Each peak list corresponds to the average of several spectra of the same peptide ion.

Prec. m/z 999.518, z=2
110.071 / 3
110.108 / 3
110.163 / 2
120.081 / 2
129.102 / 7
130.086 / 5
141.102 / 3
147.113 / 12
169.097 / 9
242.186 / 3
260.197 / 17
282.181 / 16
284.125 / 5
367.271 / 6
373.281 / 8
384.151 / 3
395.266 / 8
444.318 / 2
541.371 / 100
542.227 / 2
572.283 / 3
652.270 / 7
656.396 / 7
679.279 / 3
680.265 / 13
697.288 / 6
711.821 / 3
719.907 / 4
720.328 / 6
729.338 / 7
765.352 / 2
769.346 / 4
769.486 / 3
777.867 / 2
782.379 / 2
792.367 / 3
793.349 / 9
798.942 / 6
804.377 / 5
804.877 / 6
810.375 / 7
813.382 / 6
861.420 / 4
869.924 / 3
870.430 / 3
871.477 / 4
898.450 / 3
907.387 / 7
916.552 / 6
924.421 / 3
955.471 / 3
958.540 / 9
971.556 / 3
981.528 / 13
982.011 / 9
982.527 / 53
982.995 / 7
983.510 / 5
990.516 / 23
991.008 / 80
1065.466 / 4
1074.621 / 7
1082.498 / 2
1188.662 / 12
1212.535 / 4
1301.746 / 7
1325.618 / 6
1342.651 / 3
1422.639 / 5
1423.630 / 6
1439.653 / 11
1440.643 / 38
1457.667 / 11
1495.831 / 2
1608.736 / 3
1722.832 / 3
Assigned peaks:
mz,ion
147.11,y1 +K
260.20,y2 +I
373.28,y3 +L
444.32,y4 +A
541.37,y5 +P
656.40,y6 +D
769.49,y7 +L
916.55,y8 +F
1074.62,y10 +GT
1188.66,y11 +N
1301.75,y12 +L
719.91,y13++ +H
1495.83,y14 +G
798.94,y15++ +T
697.29,b7
810.38,b8 +L
924.42,b9 +N
1342.65,b13
1457.67,b14 +D
729.34,b14++
777.87,b15++ +P
813.38,b16++ +A
869.92,b17++ +L
129.10,y1-H2O
130.09,y1-NH3
242.19,y2-H2O
384.15,b4-H2O
542.23,b6-H2O
679.28,b7-H2O
680.27,b7-NH3
792.37,b8-H2O
793.35,b8-NH3
907.39,b9-NH3
1065.47,b11-NH3
1212.54,b12-NH3
1325.62,b13-NH3
1439.65,b14-H2O
1440.64,b14-NH3
720.33,b14-H2O++
769.35,b15-NH3++
1608.74,b16-NH3
804.38,b16-H2O++
804.88,b16-NH3++
782.38,a8
990.52,precursor-H2O++
991.01,precursor-NH3++
141.10,int. PA-CO
169.10,int. PA
282.18,int. PAL
284.13,int. DPA
395.27,int. PALI
110.07,Imm-H
120.08,Imm-F
870.43,b17++ M+1
Match: QGTDTGHLNGTFLDPALIK (confidence 0.99)
Calculated monoisotopic mass: 1997.0218 Da; Share of listed intensity explained: 78%; Bonds covered: 14 of 18; Order taken from the database: Q1-D4, G10-T11

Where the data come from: Source organism: Escherichia coli. MS2 fragmentation method: HCD.